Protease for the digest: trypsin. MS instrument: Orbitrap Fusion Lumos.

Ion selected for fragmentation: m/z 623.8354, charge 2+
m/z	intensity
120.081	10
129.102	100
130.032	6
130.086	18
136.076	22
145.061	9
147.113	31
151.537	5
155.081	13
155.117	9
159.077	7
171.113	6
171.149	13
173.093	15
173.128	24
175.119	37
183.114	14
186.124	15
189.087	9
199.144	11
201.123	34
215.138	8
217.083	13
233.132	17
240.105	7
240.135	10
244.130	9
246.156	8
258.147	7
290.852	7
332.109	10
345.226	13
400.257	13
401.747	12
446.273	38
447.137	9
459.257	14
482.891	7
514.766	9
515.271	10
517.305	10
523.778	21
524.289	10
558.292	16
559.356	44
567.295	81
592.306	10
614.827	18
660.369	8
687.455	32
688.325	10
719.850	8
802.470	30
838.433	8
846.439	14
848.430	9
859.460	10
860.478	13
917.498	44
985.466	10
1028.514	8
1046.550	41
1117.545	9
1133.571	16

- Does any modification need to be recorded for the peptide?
  None.

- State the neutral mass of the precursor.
  1245.656 Da [(m/z − 1.00728) × 2].

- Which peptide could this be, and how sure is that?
  LSEDDKLTVAR (confidence 99%)

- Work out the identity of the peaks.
  567.295: y10 2+, 559.356: y5, 917.498: y8, 1046.550: y9, 446.273: y4, 175.119: y1, 201.123: b2, 687.455: y6, 802.470: y7, 173.128: a2, 523.778: y9 2+, 614.827: precursor-H2O 2+, 558.292: y10-H2O 2+, 1133.571: y10, 183.114: b2-H2O, 459.257: y8 2+, 217.083: int(SE), 345.226: y3, 401.747: y7 2+, 332.109: int(SED), 515.271: y9-NH3 2+, 447.137: int(SEDD), 514.766: y9-H2O 2+, 189.087: int(SE-CO), 244.130: int(DK), 215.138: int(LT), 246.156: y2, 171.113: int(VA)

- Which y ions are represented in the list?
  y1, y2, y3, y4, y5, y6, y7, y8, y9 and y10.